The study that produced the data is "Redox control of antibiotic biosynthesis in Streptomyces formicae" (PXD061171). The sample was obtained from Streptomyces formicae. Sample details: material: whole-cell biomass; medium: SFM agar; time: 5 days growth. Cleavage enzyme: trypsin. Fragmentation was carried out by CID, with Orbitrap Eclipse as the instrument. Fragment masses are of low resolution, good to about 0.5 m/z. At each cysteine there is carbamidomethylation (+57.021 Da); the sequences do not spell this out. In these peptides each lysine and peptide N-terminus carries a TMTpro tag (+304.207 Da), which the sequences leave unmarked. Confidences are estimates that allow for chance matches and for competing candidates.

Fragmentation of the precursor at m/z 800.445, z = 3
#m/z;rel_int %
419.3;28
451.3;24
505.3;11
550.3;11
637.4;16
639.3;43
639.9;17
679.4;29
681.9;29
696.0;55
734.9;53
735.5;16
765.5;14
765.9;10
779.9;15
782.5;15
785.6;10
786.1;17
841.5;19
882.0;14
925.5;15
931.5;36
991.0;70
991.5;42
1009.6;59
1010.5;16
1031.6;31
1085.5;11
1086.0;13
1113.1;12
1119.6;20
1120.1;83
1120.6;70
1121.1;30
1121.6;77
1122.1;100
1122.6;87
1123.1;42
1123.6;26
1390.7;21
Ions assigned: none made
Likeliest peptide: unassigned
Observed mass: 2398.313 Da